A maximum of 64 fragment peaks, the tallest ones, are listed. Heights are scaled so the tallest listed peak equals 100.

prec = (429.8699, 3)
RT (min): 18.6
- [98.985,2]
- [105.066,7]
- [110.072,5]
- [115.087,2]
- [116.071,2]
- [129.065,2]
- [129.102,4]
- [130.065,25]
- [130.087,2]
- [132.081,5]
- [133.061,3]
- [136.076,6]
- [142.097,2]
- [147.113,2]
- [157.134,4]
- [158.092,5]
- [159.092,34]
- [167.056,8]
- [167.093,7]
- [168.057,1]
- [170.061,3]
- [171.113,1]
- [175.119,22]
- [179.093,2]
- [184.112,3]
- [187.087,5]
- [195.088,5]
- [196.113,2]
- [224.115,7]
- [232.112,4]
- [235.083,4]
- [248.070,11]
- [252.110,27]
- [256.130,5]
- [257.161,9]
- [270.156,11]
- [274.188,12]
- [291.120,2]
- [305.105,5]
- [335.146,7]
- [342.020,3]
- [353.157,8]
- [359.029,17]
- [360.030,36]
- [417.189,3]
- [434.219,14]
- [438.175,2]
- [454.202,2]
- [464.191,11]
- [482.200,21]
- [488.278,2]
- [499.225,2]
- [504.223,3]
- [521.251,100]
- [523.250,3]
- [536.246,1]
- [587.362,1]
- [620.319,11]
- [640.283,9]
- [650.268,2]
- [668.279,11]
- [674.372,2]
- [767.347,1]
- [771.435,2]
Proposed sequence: GH[Carbamidomethyl]TEWVSC[Carbamidomethyl]VR 40%; or [Carbamidomethyl]-GHTEWVSC[Carbamidomethyl]VR 35%
Too few site-determining ions to place the modification firmly.
Observed mass: 1286.588 Da
Annotated peaks (best match): 521.251 is y4 | 159.092 is immonium W | 252.110 is b2 | 175.119 is y1 | 482.200 is b4 | 434.219 is y3 | 274.188 is y2 | 248.070 is internal SC[Carbamidomethyl] | 620.319 is y5 | 668.279 is b5 | 464.191 is b4-H2O | 257.161 is y2-NH3 | 640.283 is a5 | 353.157 is b3 | 335.146 is b3-H2O | 224.115 is a2 | 158.092 is y1-NH3 | 110.072 is immonium H | 504.223 is y4-NH3 | 417.189 is y3-NH3 | 650.268 is b5-H2O | 454.202 is a4 | 767.347 is b6

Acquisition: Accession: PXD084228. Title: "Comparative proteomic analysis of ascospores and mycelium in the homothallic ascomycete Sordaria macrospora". The sample derives from Sordaria macrospora. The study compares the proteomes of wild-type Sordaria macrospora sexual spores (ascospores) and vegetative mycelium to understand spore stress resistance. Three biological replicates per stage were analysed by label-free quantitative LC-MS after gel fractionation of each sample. Sample details: genotype: wild type; medium: SWG medium. Digestion of the proteins employed trypsin. Fragmentation was carried out by HCD, with Q Exactive HF as the instrument.